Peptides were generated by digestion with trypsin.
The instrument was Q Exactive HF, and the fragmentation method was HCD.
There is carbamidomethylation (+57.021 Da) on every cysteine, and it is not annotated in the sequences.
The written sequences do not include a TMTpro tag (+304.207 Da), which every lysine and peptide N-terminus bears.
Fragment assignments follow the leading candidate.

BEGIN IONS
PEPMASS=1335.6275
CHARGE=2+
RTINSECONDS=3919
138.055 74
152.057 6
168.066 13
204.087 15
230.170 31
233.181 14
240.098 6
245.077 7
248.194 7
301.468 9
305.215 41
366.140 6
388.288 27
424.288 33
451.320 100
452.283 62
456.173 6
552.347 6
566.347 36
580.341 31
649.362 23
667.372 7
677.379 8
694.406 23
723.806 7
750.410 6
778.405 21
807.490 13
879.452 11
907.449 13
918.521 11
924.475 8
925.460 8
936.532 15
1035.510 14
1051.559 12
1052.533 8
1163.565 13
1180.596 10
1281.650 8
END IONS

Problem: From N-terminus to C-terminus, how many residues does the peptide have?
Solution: Length: 16 residues.

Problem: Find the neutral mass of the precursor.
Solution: That works out to 2669.240 Da: (m/z − 1.00728) × 2.

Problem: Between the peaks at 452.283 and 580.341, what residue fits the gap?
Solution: Peak-to-peak difference 128.058; matches glutamine (Q), residue mass 128.059.

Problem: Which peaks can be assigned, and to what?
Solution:
ion	m/z
y(1)	451.320
y(2)	566.347
y(3)	694.406
y(4)	807.490
y(5)	936.532
y(6)	1051.559
y(7)	1180.596
y(8)	1281.650
b(1)	452.283
b(2)	580.341
y(3)-NH3	677.379
y(5)-H2O	918.521
b(3)-H3PO4	649.362
b(4)-H3PO4	778.405
b(5)-H3PO4	907.449
b(6)-H3PO4	1035.510
b(7)-H3PO4	1163.565
a(1)	424.288
a(2)	552.347
internal-ED	245.077
cleaved tag	305.215

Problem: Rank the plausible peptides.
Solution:
1. FQS[Phospho]EEQQQTEDELQDK	0.99

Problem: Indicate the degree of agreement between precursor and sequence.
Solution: The m/z calculates to 1335.6250, so the error is +1.9 ppm.

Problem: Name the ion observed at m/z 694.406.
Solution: m/z 694.406 represents y(3), namely the last 3 residues (QDK), charge 1+.

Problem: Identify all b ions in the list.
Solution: b1 and b2.